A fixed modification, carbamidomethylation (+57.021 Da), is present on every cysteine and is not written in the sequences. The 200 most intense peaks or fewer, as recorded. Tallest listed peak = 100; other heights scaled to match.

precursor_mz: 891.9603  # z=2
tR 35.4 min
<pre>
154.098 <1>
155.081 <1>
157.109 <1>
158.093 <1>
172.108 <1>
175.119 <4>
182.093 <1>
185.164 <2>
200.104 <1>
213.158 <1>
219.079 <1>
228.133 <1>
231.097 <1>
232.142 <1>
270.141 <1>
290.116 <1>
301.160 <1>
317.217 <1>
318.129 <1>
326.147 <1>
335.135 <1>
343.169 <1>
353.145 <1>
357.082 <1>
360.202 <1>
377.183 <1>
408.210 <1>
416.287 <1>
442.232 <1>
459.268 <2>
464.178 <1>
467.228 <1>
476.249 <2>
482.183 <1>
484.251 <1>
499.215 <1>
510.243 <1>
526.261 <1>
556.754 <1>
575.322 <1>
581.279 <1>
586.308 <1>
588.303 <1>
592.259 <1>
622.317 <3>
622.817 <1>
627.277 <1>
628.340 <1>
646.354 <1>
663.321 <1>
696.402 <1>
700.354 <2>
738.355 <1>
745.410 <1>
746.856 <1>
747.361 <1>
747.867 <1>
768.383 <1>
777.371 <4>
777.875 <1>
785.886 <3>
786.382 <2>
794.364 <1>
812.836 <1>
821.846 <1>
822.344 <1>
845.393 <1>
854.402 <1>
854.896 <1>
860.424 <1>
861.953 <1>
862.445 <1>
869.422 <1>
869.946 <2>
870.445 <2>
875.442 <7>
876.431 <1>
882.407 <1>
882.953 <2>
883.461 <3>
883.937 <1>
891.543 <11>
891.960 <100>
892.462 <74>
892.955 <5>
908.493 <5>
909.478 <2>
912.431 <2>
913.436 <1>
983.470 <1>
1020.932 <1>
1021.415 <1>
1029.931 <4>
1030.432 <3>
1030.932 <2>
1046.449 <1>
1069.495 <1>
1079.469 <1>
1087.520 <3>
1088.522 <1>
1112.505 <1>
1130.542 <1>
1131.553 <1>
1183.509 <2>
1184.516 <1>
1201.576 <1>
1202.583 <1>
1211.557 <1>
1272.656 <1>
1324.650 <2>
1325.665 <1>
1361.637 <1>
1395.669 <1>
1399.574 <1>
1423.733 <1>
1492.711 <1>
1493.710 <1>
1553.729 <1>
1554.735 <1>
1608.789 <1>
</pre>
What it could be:
1) VLPTERPDTWEVQGR (confidence 0.99)
Modified residues: none
Chemical formula: C78H123N23O25
Monoisotopic mass: 1781.9060 Da
Share of listed intensity explained: 73%
Cleavages seen: 9 of 14
Organism: Frankia alni
Fragment annotation: 157.109 -> y1-H2O+, 158.093 -> y1-NH3+, 175.119 -> y1+, 185.164 -> a2+, 213.158 -> b2+, 228.133 -> int. VQ, 231.097 -> int. TE, 232.142 -> y2+, 343.169 -> y3-NH3+, 360.202 -> y3+, 459.268 -> y4+, 484.251 -> int. PTER, 588.303 -> y5+, 622.317 -> y10++, 622.817 -> y10++ 13C, 696.402 -> b6+, 777.371 -> y13-NH3++, 777.875 -> y13-NH3++ 13C, 785.886 -> y13++, 786.382 -> y13++ 13C, 875.442 -> y7+, 882.953 -> precursor-H2O++, 883.461 -> precursor-H2O++ 13C, 891.960 -> precursor++, 892.462 -> precursor++ 13C, 908.493 -> b8+, 1069.495 -> y9-H2O+, 1087.520 -> y9+, 1088.522 -> y9+ 13C, 1324.650 -> b11+, 1423.733 -> b12+, 1553.729 -> y13-NH3+, 1554.735 -> y13-NH3+ 13C, 1608.789 -> b14+

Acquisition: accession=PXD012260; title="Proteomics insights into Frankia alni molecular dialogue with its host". Sampled organism(s): Frankia alni ACN14a. Proteins briefly run into SDS-PAGE, excised as a single band, trypsin-digested; peptides analysed by nanoLC-MS/MS on a Q Exactive HF. Experimental condition: strain: ACN14a. Peptides were generated by digestion with trypsin.